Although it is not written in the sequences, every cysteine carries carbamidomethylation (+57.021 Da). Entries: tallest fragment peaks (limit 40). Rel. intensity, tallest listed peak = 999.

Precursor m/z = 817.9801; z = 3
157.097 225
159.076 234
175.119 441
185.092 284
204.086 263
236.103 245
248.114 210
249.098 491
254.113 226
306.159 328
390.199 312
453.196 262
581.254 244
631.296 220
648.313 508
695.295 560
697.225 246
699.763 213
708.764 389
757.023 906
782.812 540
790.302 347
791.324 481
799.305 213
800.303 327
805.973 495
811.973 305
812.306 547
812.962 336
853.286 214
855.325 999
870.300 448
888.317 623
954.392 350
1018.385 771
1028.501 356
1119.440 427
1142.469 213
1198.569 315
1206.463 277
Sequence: QHMDSDSSPSSSSTYCNQM(ox)MR
Assignment confidence: likely
Next best: QHMDSDSSPSSSSTYCNQMM(ox)R - long shot
Peak labels (first sequence): 157.097 [int SP-CO], 175.119 [y1], 185.092 [int SP], 248.114 [b2-H2O], 249.098 [b2-NH3], 306.159 [y2], 453.196 [y3], 581.254 [y4], 631.296 [y5-CH4SO], 695.295 [y5], 697.225 [b6-NH3], 708.764 [b14-H2O^2], 782.812 [y13^2], 790.302 [b15-H2O^2], 791.324 [y6-CH4SO], 799.305 [b15^2], 811.973 [prec-H2O^3], 812.306 [prec-NH3^3], 855.325 [y6], 870.300 [b8-H2O], 888.317 [b8], 954.392 [y7-CH4SO], 1018.385 [y7], 1119.440 [y8], 1142.469 [y9-CH4SO], 1206.463 [y9]

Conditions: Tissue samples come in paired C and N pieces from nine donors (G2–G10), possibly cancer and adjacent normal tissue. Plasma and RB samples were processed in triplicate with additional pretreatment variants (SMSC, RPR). Protease for the digest: trypsin. The experiment used HCD for fragmentation.